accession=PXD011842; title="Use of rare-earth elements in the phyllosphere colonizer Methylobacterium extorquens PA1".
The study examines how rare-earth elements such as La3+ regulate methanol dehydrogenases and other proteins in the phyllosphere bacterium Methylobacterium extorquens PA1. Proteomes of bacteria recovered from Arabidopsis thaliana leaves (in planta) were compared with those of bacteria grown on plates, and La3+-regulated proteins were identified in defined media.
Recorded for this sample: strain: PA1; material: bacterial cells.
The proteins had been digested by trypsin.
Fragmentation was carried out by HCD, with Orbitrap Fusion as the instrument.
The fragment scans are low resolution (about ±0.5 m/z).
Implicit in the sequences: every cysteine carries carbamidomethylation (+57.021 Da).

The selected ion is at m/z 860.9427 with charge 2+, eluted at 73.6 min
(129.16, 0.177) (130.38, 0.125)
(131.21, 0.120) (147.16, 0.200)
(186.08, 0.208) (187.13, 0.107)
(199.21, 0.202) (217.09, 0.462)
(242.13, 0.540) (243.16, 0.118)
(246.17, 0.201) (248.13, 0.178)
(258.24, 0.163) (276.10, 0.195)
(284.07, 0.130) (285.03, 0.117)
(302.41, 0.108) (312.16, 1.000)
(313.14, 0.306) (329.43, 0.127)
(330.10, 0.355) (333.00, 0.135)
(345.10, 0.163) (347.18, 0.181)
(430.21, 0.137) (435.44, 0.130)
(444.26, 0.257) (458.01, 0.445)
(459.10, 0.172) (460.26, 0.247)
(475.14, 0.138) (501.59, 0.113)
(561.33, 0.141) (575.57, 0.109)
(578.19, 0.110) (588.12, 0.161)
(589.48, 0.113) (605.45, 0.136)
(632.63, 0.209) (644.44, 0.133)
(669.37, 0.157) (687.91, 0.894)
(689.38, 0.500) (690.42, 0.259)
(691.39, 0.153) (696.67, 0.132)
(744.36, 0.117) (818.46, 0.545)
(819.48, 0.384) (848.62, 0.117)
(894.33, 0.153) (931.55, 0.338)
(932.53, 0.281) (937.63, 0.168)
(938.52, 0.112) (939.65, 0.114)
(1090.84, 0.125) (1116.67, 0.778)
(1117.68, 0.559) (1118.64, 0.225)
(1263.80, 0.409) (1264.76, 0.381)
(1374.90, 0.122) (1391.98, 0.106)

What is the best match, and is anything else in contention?
DTIQFGQIEGATDVVK
Reliability: 0.99

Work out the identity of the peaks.
b3-18 312.16
y11 1116.67
y11 M+1 1117.68
y8 818.46
y7 689.38
b2 217.09
y12 1263.80
y12 M+1 1264.76
b3 330.10
y9 931.55
y7 M+1 690.42
y4 460.26
y2 246.17
y1 147.16
y1-18 129.16
y5 561.33
a4 430.21
b5 605.45
y13^2 696.67

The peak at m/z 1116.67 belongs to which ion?
Peak at m/z 1116.67, assigned y11: the last 11 residues (GQIEGATDVVK), charge 1+.